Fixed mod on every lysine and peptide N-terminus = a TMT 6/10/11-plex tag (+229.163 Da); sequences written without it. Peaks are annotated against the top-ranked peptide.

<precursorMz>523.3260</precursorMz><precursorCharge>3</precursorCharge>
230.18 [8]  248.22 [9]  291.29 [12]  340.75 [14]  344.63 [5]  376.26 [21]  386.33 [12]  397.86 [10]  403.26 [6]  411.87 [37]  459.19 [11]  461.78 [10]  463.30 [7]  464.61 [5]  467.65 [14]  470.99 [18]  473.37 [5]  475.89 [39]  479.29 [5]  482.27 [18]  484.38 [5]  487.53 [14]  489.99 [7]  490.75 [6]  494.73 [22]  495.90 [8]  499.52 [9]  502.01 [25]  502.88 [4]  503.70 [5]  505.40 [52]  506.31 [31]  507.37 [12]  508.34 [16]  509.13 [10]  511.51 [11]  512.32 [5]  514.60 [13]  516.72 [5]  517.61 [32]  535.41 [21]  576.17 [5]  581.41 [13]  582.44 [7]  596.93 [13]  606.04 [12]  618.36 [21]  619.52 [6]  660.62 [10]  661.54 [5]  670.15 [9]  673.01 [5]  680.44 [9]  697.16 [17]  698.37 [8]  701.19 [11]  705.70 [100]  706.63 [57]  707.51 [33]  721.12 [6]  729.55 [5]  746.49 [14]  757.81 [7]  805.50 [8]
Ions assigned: 376.26 y1 | 505.40 y2 | 618.36 y3 | 746.49 y4 | 535.41 y7++ | 386.33 b1 | 499.52 b2 | 411.87 b5++ | 475.89 b6++ | 596.93 b8++ | 482.27 b2-NH3 | 517.61 parent-H2O+++ | 619.52 y3 isotope
Likeliest peptide: RLPPQ(deam)QIEK 0.95
PTMs: deamidation on Q5; Intensity explained: 31%; Cleavages seen: 6 of 8; Protein: F-actin-capping protein subunit beta (CAPZB, P47756); Location: 15-23; Protein's organism: Homo sapiens; Residues the ladder does not order: P3-Q5

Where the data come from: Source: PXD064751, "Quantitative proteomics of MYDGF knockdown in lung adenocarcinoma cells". Sample organism: Homo sapiens. Enzyme: trypsin. Instrument and fragmentation method: Orbitrap Fusion Lumos, CID. Expect fragment mass errors of up to 0.5 m/z.